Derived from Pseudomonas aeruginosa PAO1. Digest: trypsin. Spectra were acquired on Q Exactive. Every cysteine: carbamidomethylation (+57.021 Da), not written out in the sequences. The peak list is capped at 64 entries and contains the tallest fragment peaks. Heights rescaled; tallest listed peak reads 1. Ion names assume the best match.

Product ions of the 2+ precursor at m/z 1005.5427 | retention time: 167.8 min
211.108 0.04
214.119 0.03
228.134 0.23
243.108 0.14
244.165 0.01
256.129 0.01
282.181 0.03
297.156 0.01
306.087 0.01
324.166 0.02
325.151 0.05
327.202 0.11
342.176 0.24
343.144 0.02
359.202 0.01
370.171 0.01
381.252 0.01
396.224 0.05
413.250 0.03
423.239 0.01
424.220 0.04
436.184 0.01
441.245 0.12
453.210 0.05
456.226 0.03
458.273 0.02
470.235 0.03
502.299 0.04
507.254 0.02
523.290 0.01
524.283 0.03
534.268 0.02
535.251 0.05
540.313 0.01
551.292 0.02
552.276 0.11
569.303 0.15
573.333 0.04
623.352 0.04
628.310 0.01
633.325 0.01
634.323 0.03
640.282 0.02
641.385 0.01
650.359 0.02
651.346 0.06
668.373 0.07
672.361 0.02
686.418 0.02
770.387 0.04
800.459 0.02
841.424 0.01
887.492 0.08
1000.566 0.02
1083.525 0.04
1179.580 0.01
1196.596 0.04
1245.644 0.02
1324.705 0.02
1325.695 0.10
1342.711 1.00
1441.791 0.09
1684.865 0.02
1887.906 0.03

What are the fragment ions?
- y4, 502.299
- y5, 573.333
- y6, 686.418
- y7, 800.459
- y8, 887.492
- y13, 1342.711
- y14, 1441.791
- b2, 228.134
- b3, 327.202
- b4, 441.245
- b5, 569.303
- b6, 668.373
- y13-H2O, 1324.705
- y13-NH3, 1325.695
- b2-NH3, 211.108
- b4-H2O, 423.239
- b4-NH3, 424.220
- b5-H2O, 551.292
- b5-NH3, 552.276
- b6-H2O, 650.359
- b6-NH3, 651.346
- a4, 413.250
- int. VN, 214.119
- int. NQ, 243.108
- int. QVN, 342.176
- int. PGGM, 343.144
- int. PGGMI, 456.226
- int. QVNQ, 470.235

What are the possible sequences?
VQVNQVPGGMISNLANQLK
Assignment confidence: 0.99

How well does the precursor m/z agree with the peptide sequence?
m/z (calc) = 1005.5437; error = -1.0 ppm.

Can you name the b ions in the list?
b2, b3, b4, b5 and b6.

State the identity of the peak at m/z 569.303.
mz=569.303; ion=b5; description=the first 5 residues (VQVNQ), charge 1+